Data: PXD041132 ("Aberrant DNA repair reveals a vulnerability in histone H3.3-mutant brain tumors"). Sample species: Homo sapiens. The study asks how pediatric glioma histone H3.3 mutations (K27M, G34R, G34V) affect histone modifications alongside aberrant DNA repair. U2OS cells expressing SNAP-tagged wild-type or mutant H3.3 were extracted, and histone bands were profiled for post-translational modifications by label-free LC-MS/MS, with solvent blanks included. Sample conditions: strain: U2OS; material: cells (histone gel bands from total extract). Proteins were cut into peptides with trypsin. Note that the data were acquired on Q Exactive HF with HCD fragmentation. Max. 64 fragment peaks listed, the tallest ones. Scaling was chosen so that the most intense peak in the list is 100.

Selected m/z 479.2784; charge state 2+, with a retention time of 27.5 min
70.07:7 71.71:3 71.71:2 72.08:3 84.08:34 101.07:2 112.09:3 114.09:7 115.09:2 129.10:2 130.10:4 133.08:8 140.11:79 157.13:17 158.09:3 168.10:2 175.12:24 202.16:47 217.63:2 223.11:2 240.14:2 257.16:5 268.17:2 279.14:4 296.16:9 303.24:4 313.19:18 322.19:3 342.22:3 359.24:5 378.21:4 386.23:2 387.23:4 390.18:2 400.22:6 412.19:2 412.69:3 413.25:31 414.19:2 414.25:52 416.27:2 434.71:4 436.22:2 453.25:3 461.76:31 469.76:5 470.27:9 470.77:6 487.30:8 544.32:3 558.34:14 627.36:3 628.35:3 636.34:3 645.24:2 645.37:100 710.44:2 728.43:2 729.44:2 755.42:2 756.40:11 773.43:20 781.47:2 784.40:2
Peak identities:
* 101.07 = imm. Q
* 112.09 = imm. R-NH3
* 157.13 = a_1
* 158.09 = y_1-NH3
* 175.12 = y_1
* 296.16 = b_2-NH3
* 313.19 = b_2
* 342.22 = y_2-NH3
* 359.24 = y_2
* 378.21 = y_6-H2O++
* 400.22 = b_3
* 453.25 = b_4-H2O
* 470.27 = p-H2O++
* 470.77 = p-NH3++
* 487.30 = y_3
* 558.34 = y_4
* 627.36 = y_5-H2O
* 628.35 = y_5-NH3
* 645.37 = y_5
* 755.42 = y_6-H2O
* 756.40 = y_6-NH3
* 773.43 = y_6
Candidates, best first: {"K(prop)QSAQK(prop)R": "85%"}
Modified residues: propionylation on K1 and propionylation on K6 | Molecular formula: C40H72N14O13 | Monoisotopic mass: 956.5403 Da | Precursor mass error: +2.0 ppm | Matched intensity: 41% | Bond coverage: 6 of 6 | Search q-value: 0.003 | Order not shown by the fragments: none